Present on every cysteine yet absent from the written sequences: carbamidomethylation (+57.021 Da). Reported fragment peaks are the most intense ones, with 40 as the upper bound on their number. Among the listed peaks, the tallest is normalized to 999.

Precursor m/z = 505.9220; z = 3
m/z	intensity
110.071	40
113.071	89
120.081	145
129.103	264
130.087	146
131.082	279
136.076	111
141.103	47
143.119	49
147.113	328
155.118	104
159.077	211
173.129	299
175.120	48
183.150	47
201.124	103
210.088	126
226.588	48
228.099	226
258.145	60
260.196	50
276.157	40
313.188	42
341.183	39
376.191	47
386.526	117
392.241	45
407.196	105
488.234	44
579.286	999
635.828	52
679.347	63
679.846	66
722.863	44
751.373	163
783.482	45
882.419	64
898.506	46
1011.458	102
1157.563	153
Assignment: ASSIPADRVPDMEK
Match probability: 99%
Next best: -
PTMs: none
Molecular formula: C63H106N18O23S
Share of listed intensity explained: 68%
Cleavages seen: 7 of 13
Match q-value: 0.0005
Observed mass: 1514.744 Da
Termini: one end was not made by the enzyme
Order not shown by the fragments: P5-D11
Annotated peaks: 129.103: y1-H2O+ | 130.087: y1-NH3+ | 131.082: a2+ | 147.113: y1+ | 159.077: b2+ | 173.129: int SI-CO | 201.124: int SI | 228.099: b3-H2O+ | 258.145: y2-H2O+ | 276.157: y2+ | 341.183: b4-H2O+ | 407.196: y3+ | 579.286: y10++ | 635.828: y11++ | 679.347: y12++ | 679.846: y12++ isotope | 722.863: y13++ | 1157.563: y10+

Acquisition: Sample: Arabidopsis thaliana. The study asks how state transitions affect thylakoid protein turnover in Arabidopsis. In vivo 15N labelling was used to measure turnover rates in wild type Col-0 and in stn7-1 and tap38-1 knockout mutants, which are locked in State I and State II respectively. Only two wild-type runs, at labelling time points T0 and T1, are present here. For digestion, trypsin was used. Fragmentation by HCD; spectra measured on Orbitrap Exploris 240.